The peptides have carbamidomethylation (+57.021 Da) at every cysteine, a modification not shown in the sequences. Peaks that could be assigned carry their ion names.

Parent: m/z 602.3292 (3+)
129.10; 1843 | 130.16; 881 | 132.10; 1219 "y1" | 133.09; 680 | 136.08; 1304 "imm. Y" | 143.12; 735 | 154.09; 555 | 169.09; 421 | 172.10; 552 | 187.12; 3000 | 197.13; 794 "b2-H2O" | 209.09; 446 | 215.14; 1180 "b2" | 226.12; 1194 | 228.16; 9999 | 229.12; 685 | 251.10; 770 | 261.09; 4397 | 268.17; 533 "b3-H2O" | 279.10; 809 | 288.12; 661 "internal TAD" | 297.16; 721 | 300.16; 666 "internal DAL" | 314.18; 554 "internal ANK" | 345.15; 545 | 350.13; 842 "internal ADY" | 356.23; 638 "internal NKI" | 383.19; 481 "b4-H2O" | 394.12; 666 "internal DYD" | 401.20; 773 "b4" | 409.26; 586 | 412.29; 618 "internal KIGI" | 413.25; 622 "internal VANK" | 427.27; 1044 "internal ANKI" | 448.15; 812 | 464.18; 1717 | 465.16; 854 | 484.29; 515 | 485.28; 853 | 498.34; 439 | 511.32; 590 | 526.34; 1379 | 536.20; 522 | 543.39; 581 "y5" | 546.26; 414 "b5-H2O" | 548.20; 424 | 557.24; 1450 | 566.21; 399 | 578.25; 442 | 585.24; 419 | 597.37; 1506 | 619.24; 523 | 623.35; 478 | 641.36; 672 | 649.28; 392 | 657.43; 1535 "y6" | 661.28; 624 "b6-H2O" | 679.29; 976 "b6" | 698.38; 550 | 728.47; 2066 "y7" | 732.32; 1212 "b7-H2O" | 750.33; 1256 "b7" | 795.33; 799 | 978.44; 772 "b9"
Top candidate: LTADYDALDVANKIGII
How sure: 99%
Modified residues: none | Monoisotopic mass: 1803.9618 Da | Precursor mass error: +2.2 ppm | Matched intensity: 33% | Cleavages seen: 9 of 16 | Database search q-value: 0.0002 | Precursor neutral mass: 1803.966 Da

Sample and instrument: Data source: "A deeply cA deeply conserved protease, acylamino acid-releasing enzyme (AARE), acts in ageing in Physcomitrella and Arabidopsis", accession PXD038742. Proteolytic enzyme: trypsin. Measured on Q Exactive.